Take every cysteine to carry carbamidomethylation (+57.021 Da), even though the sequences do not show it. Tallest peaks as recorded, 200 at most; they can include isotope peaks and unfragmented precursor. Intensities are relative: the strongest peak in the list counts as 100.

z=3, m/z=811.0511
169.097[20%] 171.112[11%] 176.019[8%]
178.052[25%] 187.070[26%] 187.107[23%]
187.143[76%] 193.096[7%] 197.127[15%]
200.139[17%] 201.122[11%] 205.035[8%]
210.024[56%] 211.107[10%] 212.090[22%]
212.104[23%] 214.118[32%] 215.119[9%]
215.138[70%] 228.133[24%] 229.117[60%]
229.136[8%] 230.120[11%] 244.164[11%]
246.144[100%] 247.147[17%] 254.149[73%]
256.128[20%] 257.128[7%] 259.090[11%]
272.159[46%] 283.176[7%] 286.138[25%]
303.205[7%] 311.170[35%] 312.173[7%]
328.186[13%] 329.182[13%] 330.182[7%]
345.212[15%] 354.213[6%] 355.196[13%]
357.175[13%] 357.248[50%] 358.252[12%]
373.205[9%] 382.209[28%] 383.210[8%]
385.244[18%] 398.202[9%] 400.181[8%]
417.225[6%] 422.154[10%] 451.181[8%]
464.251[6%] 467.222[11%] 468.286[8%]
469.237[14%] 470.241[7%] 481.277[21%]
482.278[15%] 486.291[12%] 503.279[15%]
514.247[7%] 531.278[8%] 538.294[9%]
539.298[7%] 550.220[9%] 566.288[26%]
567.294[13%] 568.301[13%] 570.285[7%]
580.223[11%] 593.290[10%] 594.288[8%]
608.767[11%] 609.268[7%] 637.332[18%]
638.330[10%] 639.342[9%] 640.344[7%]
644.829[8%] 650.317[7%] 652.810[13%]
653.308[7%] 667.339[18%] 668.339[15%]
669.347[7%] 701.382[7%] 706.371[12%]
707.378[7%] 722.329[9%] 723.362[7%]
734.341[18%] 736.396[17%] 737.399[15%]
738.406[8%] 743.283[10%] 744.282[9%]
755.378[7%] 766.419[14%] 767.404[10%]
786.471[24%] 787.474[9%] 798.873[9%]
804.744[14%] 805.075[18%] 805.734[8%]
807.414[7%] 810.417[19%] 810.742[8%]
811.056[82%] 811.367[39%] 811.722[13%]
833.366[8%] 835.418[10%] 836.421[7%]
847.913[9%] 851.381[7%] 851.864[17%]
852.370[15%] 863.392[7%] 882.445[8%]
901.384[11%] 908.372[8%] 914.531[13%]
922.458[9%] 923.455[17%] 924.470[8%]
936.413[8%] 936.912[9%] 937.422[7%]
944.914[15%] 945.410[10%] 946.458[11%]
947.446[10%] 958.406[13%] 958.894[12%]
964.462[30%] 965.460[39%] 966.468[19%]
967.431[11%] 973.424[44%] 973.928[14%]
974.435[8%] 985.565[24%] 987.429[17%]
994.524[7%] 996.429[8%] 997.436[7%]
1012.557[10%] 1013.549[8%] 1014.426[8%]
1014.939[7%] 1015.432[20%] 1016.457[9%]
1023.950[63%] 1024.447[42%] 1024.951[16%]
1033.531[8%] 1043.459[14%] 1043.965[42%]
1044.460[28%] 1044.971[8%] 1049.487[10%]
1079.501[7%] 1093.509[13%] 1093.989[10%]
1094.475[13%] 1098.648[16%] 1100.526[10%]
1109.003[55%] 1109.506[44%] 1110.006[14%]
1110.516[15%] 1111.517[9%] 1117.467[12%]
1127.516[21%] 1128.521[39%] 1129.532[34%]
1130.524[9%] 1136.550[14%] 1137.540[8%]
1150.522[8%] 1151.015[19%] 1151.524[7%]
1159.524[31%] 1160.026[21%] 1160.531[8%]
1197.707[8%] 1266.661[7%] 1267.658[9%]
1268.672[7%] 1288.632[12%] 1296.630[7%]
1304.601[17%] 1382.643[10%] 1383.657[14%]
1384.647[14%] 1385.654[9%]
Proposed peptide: ITGITGYEEYPASPNVAVGEVNL plus a calcium ion in place of two protons (+37.947 Da), site not determined (0.90)
Observed mass: 2430.131 Da
Explained peaks:
a2 187.14
b2-H2O 197.13
b2 215.14
y2-H2O 228.13
y2-NH3 229.12
y2-H2O iso1 229.14
y2-NH3 iso1 230.12
a3 244.16
y2 246.14
y2 iso1 247.15
b3-H2O 254.15
internal-PAS 256.13
b3 272.16
internal-PNV 311.17
internal-PNV iso1 312.17
y3-NH3 328.19
internal-GITG 329.18
y3 345.21
a4 357.25
a4 iso1 358.25
internal-TGIT 373.21
internal-PNVA 382.21
internal-PNVA iso1 383.21
b4 385.24
internal-SPNV 398.20
internal-YEE 422.15
internal-TGYE 451.18
internal-PASPN 467.22
b5-H2O 468.29
internal-PNVAV 481.28
b5 486.29
internal-PNVAVG 538.29
internal-PASPNV 566.29
internal-PASPNV iso1 567.29
b7 706.37
b7 iso1 707.38
b8 835.42
b8 iso1 836.42
b9-H2O 946.46
b9 964.46
y10 1049.49
b10 1127.52
y13 1304.60
b13 1382.64
b13 iso1 1383.66

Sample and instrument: The biological source of the sample is Arabidopsis thaliana. The peptides result from digestion with trypsin. The instrument used was Q Exactive.